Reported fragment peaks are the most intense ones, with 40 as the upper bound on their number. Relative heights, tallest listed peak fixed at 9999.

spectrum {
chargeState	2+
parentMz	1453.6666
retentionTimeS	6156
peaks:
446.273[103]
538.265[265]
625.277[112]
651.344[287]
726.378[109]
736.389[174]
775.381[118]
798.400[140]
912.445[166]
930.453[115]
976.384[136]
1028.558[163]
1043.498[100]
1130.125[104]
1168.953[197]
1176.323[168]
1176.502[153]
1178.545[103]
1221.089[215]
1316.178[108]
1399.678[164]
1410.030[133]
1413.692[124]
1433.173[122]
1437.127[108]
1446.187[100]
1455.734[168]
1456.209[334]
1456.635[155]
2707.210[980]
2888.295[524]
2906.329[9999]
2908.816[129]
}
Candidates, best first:
1) SLPEDDTSMAILSM[+15.9949]LQDMNFINNYK | 50%
2) SLPEDDTSM[+15.9949]AILSMLQDMNFINNYK | 40%
Taxon: Homo sapiens | Measured neutral mass: 2905.319 Da
Labelled peaks (first sequence):
- 538.27: y4
- 651.34: y5
- 798.40: y6
- 912.45: y7
- 930.45: y15(2+)
- 976.38: b9
- 1043.50: y8
- 1399.68: y11
- 2906.33: parent

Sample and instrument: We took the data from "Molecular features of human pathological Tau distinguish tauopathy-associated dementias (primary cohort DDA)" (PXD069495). Sample: Homo sapiens. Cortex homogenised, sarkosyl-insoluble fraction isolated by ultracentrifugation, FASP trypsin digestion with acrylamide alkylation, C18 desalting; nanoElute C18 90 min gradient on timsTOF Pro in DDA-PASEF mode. The sample: material: cerebral cortex; clinical group: chronic traumatic encephalopathy; extract: sarkosyl-insoluble fraction. Protease: trypsin. The mass spectrometer used for acquisition was timsTOF Pro.